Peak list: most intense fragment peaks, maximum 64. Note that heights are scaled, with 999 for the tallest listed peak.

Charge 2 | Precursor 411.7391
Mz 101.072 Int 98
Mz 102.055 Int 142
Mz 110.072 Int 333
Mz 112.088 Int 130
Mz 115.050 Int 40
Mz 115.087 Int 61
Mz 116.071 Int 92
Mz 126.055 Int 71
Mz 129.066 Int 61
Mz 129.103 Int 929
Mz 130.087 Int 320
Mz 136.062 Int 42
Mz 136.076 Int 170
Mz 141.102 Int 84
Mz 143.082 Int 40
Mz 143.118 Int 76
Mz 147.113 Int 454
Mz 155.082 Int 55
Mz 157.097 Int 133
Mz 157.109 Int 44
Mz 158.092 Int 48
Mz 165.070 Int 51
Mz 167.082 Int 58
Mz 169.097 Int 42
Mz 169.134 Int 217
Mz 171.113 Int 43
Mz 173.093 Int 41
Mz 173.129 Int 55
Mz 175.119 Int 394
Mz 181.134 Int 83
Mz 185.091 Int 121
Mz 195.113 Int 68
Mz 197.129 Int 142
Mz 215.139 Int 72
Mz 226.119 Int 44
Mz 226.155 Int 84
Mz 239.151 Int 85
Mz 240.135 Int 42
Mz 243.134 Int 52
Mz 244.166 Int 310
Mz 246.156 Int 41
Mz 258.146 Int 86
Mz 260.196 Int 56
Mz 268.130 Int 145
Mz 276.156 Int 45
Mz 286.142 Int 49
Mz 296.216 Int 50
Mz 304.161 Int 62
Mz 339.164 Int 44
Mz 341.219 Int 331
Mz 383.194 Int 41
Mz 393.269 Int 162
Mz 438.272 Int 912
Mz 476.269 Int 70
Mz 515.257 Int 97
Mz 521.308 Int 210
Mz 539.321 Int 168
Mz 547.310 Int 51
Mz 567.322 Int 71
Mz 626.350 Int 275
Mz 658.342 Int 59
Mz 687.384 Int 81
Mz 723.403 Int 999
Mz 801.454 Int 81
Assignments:
147.113  y1
244.166  y2
341.219  y3
438.272  y4
539.321  y5
626.350  y6
723.403  y7
197.129  b2
129.103  y1-H2O
130.087  y1-NH3
226.155  y2-H2O
521.308  y5-H2O
169.134  a2
157.097  int(PS-CO)
167.082  int(PS-H2O)
185.091  int(PS)
195.113  int(PP)
268.130  int(PST-H2O)
286.142  int(PST)
383.194  int(PSTP)
Best match: VPSTPPPK (prob. 0.99)
Monoisotopic mass: 821.4647 Da; Explained intensity: 62%; Backbone bonds with an ion: 7 of 7; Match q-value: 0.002; Source protein: Splicing factor, arginine/serine-rich 19 (SCAF1, Q9H7N4); Protein positions: 973-980; Species: Homo sapiens; Order not shown by the fragments: none

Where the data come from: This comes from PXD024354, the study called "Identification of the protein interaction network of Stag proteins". The sample derives from Homo sapiens. Sample details: strain: HCT116 RAD21-mAID-mClover OsTIR1; material: chromatin-bound protein immunoprecipitate. The protease used was trypsin. Run on Q Exactive. The peak lists were processed by MaxQuant, which moves fragments of known charge to their 1+ m/z.